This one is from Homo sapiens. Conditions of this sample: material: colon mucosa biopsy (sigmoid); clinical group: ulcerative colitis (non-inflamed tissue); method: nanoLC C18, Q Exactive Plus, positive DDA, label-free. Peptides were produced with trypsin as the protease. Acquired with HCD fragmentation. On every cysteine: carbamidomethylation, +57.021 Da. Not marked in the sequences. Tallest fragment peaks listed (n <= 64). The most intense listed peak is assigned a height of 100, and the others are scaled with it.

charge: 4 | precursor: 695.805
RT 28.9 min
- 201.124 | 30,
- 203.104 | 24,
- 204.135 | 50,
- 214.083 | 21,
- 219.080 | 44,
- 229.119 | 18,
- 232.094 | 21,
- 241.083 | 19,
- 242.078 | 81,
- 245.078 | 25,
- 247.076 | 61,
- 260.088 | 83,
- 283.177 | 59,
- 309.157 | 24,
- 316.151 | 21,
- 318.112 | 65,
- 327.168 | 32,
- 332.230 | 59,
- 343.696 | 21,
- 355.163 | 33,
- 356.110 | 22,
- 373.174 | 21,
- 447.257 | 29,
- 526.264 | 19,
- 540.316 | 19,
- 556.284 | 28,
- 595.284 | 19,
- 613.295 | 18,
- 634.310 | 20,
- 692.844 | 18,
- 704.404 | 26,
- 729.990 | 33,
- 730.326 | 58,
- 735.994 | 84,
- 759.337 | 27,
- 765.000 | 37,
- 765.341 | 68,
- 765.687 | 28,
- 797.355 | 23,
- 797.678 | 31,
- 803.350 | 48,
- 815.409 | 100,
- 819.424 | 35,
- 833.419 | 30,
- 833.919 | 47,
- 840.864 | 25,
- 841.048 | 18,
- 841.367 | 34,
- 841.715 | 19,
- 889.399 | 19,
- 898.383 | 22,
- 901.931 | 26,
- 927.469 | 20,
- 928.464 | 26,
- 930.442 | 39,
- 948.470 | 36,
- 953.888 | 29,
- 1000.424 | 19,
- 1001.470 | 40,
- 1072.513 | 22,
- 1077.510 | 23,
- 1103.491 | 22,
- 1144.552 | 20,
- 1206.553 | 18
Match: N[Deamidated]GSLDSPGKQDTEEDEEEDEKDKGK (confidence 0.99)
Calculated monoisotopic mass: 2779.1792 Da | Bonds covered: 15 of 24 | From protein: Nuclear migration protein nudC (NUDC, Q9Y266) | Species: Homo sapiens | Precursor neutral mass: 2779.191 Da
Explained peaks: y2 = 204.135, y3 = 332.230, y4 = 447.257, y6 = 704.404, y7 = 819.424, y8 = 948.470, y9 = 1077.510, y10 = 1206.553, y14^2+ = 840.864, y15^2+ = 898.383, y19^2+ = 1103.491, y19^3+ = 735.994, y20^3+ = 765.000, y21^3+ = 803.350, y22^3+ = 841.048, b3 = 260.088, b4 = 373.174, b14^2+ = 730.326, y6-18^2+ = 343.696, y16-17^2+ = 953.888, b3-18 = 242.078, b4-18 = 355.163, a3 = 232.094, internal SL = 201.124, internal LD = 229.119, internal ED = 245.078, internal PGK = 283.177, internal SLD = 316.151, internal PGKQD = 526.264, y20^3+ iso1 = 765.341, y14^2+ iso1 = 841.367